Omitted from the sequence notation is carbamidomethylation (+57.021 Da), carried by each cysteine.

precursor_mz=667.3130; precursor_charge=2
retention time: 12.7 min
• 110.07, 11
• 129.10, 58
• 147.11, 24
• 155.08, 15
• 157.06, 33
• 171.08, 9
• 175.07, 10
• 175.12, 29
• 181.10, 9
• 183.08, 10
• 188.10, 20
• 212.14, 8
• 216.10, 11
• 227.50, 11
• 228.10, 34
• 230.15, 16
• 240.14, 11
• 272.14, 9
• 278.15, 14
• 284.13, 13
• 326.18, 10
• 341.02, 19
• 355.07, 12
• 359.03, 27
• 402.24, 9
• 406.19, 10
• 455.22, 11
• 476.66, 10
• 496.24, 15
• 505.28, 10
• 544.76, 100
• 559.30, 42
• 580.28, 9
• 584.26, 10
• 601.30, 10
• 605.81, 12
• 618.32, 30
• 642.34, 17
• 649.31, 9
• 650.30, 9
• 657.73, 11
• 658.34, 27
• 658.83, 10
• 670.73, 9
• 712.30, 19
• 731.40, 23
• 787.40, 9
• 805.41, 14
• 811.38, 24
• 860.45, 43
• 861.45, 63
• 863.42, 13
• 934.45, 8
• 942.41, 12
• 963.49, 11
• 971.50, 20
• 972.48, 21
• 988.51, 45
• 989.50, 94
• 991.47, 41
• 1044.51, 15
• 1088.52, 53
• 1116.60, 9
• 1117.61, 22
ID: SSAPGEYHQVMK
ID confidence: 99%
Mods: none; Chemical formula: C57H88N16O19S; Calculated mass: 1332.6132 Da; Share of listed intensity explained: 36%; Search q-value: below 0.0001; Protein: Microtubule actin crosslinking factor 1 (MACF1, A0AAA9T0L5); Measured neutral mass: 1332.611 Da; Order taken from the database: Q9-V10
Identified fragments: imm H at 110.07; y1-H2O at 129.10; y1 at 147.11; b2-H2O at 157.06; b2 at 175.07; b3-H2O at 228.10; y2 at 278.15; PGE internal at 284.13; y8^2+ at 496.24; y4 at 505.28; y9^2+ at 544.76; y10^2+ at 580.28; y5 at 642.34; PGEYHQ internal at 712.30; y6 at 805.41; y7 at 934.45; y8 at 991.47; y9 at 1088.52

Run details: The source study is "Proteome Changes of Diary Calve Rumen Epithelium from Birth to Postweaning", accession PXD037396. The sample analysed here came from Bos taurus. Conditions of this sample: strain: Holstein; material: rumen epithelium. The protein sample was treated with trypsin for digestion. The peptide ions were fragmented by HCD; the mass spectrometer was Q Exactive HF.